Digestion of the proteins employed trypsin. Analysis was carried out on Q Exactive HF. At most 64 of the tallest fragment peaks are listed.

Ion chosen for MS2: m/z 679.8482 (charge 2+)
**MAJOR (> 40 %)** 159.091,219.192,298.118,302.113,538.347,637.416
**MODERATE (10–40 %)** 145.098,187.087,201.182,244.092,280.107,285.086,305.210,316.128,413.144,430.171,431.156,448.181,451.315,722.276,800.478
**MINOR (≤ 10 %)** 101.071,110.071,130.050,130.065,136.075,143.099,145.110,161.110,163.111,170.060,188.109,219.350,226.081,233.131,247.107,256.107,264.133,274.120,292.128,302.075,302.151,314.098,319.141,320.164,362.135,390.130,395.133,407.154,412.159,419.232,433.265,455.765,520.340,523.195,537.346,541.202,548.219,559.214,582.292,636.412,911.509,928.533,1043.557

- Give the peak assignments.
  * 451.315 = y1 +K[iTRAQ8plex]
* 538.347 = y2 +S
* 637.416 = y3 +V
* 800.478 = y4 +Y
* 928.533 = y5 +Q
* 1043.557 = y6 +D
* 130.050 = b1 +[Acetyl]-S
* 316.128 = b2 +W
* 431.156 = b3 +D
* 559.214 = b4 +Q
* 722.276 = b5 +Y
* 520.340 = y2-H2O
* 911.509 = y5-NH3
* 455.765 = y5-H2O++
* 298.118 = b2-H2O
* 413.144 = b3-H2O
* 541.202 = b4-H2O
* 244.092 = internal DQ
* 264.133 = internal QY-CO
* 292.128 = internal QY
* 302.113 = internal WD
* 407.154 = internal DQY
* 430.171 = internal WDQ
* 101.071 = immonium Q
* 136.075 = immonium Y
* 159.091 = immonium W
* 305.210 = intact tag

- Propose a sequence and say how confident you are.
  [Acetyl]-SWDQYVSK[iTRAQ8plex], probability 0.99

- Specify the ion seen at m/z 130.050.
  m/z 130.050 is due to b1, that is, the first residue (S), charge 1+.